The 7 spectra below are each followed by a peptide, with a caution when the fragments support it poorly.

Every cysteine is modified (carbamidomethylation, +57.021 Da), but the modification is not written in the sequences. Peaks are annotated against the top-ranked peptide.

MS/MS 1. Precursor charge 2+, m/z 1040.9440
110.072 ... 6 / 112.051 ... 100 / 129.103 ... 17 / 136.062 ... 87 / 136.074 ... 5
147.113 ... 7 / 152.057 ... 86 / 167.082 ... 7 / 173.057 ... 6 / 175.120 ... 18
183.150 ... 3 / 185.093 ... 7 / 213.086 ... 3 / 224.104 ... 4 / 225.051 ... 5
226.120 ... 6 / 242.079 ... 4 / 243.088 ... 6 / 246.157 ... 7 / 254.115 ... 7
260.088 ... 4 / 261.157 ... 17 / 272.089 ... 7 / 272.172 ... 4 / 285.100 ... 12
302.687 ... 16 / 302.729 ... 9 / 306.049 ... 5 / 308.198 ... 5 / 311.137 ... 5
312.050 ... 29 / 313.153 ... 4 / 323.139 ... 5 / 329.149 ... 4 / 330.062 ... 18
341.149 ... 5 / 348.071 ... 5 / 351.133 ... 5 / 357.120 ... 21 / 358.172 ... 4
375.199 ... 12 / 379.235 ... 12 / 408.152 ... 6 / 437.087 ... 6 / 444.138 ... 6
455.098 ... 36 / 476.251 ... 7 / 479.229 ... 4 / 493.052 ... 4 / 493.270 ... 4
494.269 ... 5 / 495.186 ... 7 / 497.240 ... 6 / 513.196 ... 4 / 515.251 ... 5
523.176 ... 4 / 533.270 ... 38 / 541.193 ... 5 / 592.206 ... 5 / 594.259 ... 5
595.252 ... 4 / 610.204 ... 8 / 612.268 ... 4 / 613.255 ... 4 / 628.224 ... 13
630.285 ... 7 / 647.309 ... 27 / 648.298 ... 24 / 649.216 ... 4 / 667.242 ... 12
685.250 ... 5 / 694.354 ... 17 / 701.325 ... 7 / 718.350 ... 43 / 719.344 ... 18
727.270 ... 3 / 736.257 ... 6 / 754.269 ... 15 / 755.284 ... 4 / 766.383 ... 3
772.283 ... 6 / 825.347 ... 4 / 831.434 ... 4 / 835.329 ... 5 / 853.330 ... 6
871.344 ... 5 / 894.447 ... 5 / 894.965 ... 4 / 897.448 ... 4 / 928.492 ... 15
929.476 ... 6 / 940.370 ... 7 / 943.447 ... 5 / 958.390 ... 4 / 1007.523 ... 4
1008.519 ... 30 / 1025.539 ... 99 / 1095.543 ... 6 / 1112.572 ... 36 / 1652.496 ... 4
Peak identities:
  147.113 y1 +K
  261.157 y2 +N
  375.199 y3 +N
  476.251 y4 +T
  533.270 y5 +G
  647.309 y6 +N
  718.350 y7 +A
  831.434 y8 +I
  928.492 y9 +P
  1025.539 y10 +P
  1112.572 y11 +S
  173.057 b2 +DG
  260.088 b3 +S
  129.103 y1-H2O
  358.172 y3-NH3
  630.285 y6-NH3
  701.325 y7-NH3
  1007.523 y10-H2O
  1008.519 y10-NH3
  1095.543 y11-NH3
  242.079 b3-H2O
  444.138 b5-H3PO4
  541.193 b6-H3PO4
  628.224 b7-H3PO4
  685.250 b8-H3PO4
  772.283 b9-H3PO4
  871.344 b10-H3PO4
  308.198 PPI internal
  329.149 PSGS internal
  379.235 PPIA internal
  515.251 PSGSVS internal
Possible peptides:
1) DGSDS[Phospho]PSGSVSPPIANGTNNK (prob. 0.75)
2) DGSDSPS[Phospho]GSVSPPIANGTNNK (prob. 0.10)
3) DGSDSPSGS[Phospho]VSPPIANGTNNK (prob. 0.10)
The site of the modification is ambiguous.

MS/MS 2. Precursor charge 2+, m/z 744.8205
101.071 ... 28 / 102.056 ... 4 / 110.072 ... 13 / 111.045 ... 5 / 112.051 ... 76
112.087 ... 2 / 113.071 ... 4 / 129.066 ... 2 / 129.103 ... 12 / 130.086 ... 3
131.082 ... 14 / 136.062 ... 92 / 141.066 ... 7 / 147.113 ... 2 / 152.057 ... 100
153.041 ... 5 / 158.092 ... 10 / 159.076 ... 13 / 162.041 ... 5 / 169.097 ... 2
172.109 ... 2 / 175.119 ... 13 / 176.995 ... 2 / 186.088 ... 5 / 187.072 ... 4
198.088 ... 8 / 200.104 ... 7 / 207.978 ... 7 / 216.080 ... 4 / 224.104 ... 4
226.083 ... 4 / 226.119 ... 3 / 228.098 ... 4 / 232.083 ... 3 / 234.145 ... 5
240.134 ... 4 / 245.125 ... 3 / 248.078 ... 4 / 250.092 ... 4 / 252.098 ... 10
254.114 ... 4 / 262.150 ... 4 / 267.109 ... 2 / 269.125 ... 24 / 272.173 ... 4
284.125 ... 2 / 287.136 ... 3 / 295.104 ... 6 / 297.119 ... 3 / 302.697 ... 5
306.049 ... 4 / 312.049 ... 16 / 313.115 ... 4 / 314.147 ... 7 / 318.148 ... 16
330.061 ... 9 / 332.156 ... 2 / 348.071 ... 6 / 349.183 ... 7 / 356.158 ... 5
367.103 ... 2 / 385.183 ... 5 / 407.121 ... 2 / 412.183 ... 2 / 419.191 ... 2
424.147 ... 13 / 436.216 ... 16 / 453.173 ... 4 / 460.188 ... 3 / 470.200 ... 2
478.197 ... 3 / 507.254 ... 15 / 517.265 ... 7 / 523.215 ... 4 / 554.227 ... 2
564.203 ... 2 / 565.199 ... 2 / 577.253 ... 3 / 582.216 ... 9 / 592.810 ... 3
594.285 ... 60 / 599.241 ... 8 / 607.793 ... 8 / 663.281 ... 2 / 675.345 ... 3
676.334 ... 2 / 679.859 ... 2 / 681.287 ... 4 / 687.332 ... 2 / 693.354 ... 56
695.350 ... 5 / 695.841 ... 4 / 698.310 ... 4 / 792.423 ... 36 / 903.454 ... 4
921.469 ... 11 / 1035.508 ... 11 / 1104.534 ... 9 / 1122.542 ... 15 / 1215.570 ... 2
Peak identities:
  175.119 y1 +R
  262.150 y2 +S
  349.183 y3 +S
  436.216 y4 +S
  507.254 y5 +A
  594.285 y6 +S
  693.354 y7 +V
  792.423 y8 +V
  921.469 y9 +E
  1035.508 y10 +N
  159.076 b2 +SA
  287.136 b3 +Q
  158.092 y1-NH3
  245.125 y2-NH3
  332.156 y3-NH3
  419.191 y4-NH3
  577.253 y6-NH3
  675.345 y7-H2O
  676.334 y7-NH3
  903.454 y9-H2O
  1104.534 y11-H3PO4
  141.066 b2-H2O
  269.125 b3-H2O
  356.158 b4-H3PO4
  470.200 b5-H3PO4
  599.241 b6-H3PO4
  698.310 b7-H3PO4
  131.082 a2
  367.103 AQS[Phospho] internal
  101.071 imm Q
  102.056 imm E
  112.087 imm R-NH3
Possible peptides:
1) SAQS[Phospho]NEVVSASSSR (prob. 0.50)
2) S[Phospho]AQSNEVVSASSSR (prob. 0.45)
The site of the modification is ambiguous.

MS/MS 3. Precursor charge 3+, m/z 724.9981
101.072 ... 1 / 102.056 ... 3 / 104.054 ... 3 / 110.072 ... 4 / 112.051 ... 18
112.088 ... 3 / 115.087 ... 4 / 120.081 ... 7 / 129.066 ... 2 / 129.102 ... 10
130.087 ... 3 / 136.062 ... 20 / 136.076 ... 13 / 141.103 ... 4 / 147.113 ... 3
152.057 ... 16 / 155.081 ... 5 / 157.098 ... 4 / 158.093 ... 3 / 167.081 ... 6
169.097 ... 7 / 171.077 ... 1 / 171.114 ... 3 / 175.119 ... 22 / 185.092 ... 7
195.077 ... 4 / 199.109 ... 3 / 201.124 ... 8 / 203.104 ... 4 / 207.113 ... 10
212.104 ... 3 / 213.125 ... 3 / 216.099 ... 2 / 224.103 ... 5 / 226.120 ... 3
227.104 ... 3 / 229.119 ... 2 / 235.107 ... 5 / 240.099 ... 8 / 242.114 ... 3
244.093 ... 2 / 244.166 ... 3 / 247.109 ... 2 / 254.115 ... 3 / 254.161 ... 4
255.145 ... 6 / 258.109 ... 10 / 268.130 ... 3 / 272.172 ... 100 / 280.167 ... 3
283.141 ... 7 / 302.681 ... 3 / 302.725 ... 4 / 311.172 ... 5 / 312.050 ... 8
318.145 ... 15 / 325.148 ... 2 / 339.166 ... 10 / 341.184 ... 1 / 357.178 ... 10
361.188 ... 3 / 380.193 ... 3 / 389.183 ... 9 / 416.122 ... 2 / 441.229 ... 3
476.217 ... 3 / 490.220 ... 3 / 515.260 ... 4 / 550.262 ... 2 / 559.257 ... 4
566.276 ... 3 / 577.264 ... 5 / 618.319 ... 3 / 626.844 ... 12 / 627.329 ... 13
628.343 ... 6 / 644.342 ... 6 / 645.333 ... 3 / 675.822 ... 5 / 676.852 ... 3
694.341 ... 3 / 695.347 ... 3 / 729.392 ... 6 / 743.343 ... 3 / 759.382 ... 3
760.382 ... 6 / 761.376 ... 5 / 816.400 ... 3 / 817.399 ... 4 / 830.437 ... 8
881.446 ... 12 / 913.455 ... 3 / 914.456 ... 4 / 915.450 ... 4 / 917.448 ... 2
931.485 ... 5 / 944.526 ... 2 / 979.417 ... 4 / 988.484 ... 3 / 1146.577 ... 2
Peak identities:
  175.119 y1 +R
  272.172 y2 +P
  515.260 y4 +QD
  628.343 y5 +I
  729.392 y6 +T
  830.437 y7 +T
  931.485 y8 +T
  1146.577 y10 +NT
  235.107 b2 +AY
  158.093 y1-NH3
  254.161 y2-H2O
  255.145 y2-NH3
  914.456 y8-NH3
  318.145 b3-H2O
  389.183 b4-H2O
  476.217 b5-H2O
  577.264 b6-H2O
  207.113 a2
  283.141 PAN internal
  357.178 IQD internal
  101.072 imm Q
  112.088 imm R-NH3
  136.076 imm Y
Possible peptides:
1) AYTASTPS[Phospho]PANTTTTIQDPR (prob. 0.30)
2) AYT[Phospho]ASTPSPANTTTTIQDPR (prob. 0.30)
3) AYTAST[Phospho]PSPANTTTTIQDPR (prob. 0.20)
4) AYTAS[Phospho]TPSPANTTTTIQDPR (prob. 0.05)
The site of the modification is ambiguous.

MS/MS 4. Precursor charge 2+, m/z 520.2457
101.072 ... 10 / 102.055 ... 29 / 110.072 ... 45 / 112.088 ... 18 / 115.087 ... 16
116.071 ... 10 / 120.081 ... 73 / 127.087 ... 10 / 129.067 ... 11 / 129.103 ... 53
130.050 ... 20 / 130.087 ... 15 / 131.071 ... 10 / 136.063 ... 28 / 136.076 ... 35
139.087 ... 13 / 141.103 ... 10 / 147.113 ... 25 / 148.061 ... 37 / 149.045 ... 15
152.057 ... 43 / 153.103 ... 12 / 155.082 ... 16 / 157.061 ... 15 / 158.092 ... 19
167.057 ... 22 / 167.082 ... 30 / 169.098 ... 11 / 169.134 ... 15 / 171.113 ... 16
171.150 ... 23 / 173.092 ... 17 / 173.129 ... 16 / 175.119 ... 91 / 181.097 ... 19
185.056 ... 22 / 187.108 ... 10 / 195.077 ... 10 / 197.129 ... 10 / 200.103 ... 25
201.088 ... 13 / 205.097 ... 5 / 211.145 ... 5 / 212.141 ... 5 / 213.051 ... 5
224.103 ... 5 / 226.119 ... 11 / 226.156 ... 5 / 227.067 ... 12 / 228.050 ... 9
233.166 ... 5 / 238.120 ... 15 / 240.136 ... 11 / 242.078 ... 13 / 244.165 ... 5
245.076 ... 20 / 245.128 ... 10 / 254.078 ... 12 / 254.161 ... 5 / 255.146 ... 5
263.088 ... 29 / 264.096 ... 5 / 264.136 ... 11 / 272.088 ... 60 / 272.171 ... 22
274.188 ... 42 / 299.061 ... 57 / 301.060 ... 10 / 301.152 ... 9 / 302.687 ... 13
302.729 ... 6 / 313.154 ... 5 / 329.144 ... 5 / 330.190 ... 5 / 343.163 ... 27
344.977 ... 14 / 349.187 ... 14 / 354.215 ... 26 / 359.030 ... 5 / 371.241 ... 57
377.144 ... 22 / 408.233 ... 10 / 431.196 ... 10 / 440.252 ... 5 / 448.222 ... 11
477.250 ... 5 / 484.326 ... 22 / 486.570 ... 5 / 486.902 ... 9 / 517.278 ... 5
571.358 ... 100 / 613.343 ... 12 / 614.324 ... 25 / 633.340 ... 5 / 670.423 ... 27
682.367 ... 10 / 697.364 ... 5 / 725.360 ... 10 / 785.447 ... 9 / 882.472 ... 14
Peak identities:
  175.119 y1 +R
  274.188 y2 +V
  371.241 y3 +P
  484.326 y4 +L
  571.358 y5 +S
  670.423 y6 +V
  785.447 y7 +D
  158.092 y1-NH3
  354.215 y3-NH3
  157.061 b2-H3PO4
  272.088 b3-H3PO4
  112.088 imm R-NH3
Possible peptides:
1) SS[Phospho]DVSLPVR (prob. 0.60)
2) S[Phospho]SDVSLPVR (prob. 0.40)
The site of the modification is ambiguous.

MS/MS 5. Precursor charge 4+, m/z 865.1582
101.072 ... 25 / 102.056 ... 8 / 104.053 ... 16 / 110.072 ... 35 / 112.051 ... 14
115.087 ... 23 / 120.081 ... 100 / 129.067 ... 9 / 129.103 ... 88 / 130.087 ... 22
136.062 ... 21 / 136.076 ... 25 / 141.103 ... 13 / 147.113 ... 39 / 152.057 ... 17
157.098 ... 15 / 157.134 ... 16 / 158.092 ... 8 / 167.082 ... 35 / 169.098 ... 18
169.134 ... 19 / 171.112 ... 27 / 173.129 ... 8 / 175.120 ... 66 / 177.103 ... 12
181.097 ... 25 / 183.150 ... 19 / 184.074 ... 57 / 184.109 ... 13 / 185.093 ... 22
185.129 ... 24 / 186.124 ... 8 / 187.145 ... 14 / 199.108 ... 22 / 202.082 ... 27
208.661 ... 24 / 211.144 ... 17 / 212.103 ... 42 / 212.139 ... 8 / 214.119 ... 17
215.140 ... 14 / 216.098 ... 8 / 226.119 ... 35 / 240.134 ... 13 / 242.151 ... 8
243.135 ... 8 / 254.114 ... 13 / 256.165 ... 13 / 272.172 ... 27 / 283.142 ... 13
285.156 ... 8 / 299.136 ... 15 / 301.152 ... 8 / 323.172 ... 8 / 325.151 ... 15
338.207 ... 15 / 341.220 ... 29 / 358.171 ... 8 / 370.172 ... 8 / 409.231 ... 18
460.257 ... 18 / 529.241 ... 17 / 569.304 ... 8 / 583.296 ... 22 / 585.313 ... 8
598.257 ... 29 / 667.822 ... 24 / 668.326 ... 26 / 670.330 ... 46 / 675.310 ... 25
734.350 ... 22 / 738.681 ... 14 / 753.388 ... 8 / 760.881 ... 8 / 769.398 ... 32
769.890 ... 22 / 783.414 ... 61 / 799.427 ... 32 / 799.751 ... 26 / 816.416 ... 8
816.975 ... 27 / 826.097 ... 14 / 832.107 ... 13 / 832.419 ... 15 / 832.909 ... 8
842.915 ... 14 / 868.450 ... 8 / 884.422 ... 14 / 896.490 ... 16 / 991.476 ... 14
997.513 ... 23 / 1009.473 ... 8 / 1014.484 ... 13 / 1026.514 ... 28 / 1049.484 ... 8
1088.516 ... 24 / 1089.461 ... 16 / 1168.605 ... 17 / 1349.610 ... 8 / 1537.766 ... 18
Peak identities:
  175.120 y1 +R
  409.231 y3 +PH
  583.296 y5 +SS
  670.330 y6 +S
  783.414 y7 +L
  896.490 y8 +I
  1168.605 y11 +GNT
  1537.766 y15
  769.398 y15++
  842.915 y16++ +F
  832.419 y25+++
  529.241 b4
  1009.473 b19++
  158.092 y1-NH3
  283.142 y5-H2O++
  760.881 y15-NH3++
  598.257 b5-H3PO4
  102.056 a1
  184.074 GGS-H2O internal
  202.082 GGS internal
  299.136 SPN internal
  370.172 PSNA internal
  101.072 imm Q
  110.072 imm H
  120.081 imm F
Possible peptides:
1) ERQDS[Phospho]PIGGSPNPSSALFPSNAGNTILSSSPHR (prob. 0.75)
2) ERQDSPIGGS[Phospho]PNPSSALFPSNAGNTILSSSPHR (prob. 0.15)
The site of the modification is ambiguous.

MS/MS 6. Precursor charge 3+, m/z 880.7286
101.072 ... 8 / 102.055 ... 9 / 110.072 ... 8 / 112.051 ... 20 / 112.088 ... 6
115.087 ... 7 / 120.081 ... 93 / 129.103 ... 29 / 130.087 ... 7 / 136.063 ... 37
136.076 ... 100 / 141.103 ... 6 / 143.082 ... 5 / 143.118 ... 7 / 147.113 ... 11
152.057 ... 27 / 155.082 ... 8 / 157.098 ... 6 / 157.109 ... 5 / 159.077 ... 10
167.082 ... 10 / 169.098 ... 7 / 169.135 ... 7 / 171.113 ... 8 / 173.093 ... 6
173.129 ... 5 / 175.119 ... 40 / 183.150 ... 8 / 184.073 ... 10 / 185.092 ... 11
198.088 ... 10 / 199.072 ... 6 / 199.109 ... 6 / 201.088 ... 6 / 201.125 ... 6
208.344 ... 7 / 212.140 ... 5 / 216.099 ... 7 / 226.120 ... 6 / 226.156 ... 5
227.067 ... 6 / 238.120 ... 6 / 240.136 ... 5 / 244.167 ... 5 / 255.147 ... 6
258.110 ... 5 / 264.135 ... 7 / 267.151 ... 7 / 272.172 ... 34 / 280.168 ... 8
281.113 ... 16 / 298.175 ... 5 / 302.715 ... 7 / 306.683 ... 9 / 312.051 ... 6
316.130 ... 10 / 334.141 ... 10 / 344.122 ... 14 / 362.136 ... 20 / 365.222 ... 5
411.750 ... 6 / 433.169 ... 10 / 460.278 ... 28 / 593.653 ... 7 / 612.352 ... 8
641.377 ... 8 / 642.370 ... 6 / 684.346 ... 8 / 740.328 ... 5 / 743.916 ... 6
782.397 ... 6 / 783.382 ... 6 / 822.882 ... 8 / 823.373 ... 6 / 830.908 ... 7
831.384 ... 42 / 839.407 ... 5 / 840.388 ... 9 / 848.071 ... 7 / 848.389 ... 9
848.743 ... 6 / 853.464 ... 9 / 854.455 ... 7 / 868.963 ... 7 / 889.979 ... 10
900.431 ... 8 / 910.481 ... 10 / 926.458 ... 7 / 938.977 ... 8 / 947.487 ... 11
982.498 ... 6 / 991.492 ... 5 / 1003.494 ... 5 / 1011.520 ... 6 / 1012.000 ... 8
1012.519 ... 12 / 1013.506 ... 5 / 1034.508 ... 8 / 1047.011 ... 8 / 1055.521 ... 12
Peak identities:
  175.119 y1 +R
  272.172 y2 +P
  612.352 y5 +PSR
  306.683 y5++
  411.750 y7++ +PL
  460.278 y8++ +P
  199.072 b2 +[Gln->pyro-Glu]-QS
  362.136 b3 +Y
  433.169 b4 +A
  157.109 y1-H2O
  255.147 y2-NH3
  298.175 y5-NH3++
  743.916 y13-H3PO4++
  889.979 y15-H3PO4++
  947.487 y16-H3PO4++
  1012.000 y17-H3PO4++
  1055.521 y18-H3PO4++
  344.122 b3-H2O
  334.141 a3
  848.071 prec-H3PO4+++
  101.072 imm Q
  102.055 imm E
  112.088 imm R-NH3
  136.076 imm Y
Possible peptides:
1) [Gln->pyro-Glu]-QSYASEDYENEVRS[Phospho]PPLPSRPR (prob. 0.99)
Backbone bonds with an ion: 8 of 21

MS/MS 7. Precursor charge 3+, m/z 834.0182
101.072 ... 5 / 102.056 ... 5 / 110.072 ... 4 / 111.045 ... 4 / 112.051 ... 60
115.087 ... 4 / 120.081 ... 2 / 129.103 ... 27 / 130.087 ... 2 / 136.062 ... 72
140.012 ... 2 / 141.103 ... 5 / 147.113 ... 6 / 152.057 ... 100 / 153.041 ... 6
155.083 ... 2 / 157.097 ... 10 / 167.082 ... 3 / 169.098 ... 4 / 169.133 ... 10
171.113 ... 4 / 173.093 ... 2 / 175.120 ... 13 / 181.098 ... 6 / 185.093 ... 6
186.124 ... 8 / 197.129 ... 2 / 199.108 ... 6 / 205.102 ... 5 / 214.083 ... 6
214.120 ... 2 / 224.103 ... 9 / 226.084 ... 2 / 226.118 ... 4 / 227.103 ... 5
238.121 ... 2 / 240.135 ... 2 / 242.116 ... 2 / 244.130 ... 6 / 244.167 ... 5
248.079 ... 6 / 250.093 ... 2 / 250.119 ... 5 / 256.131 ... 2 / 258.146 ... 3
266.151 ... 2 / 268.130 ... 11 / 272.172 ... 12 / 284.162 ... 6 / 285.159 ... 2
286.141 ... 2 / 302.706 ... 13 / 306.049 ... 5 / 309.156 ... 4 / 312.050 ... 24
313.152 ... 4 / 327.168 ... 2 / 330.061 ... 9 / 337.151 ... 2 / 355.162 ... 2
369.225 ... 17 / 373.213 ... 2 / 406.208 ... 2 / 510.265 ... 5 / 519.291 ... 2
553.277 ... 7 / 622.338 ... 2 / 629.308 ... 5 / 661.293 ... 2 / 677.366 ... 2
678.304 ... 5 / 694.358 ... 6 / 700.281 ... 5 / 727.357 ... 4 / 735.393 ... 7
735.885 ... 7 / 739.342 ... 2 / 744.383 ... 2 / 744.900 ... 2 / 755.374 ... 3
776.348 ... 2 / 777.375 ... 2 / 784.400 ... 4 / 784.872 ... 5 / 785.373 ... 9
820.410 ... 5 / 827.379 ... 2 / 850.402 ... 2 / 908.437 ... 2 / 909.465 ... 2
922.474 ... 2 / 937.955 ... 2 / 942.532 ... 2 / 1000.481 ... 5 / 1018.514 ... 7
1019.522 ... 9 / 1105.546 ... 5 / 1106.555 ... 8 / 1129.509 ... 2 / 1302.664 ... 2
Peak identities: nothing assigned
Possible peptides: no peptide assigned

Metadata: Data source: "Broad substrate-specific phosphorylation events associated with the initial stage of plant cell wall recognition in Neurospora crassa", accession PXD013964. The sample comes from Neurospora crassa. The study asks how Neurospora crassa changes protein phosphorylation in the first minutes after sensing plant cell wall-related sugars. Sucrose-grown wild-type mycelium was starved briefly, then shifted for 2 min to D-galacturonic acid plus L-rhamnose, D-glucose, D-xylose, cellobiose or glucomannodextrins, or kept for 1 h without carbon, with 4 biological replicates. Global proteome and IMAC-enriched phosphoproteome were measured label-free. The digesting enzyme was trypsin. Analysis was carried out on Q Exactive.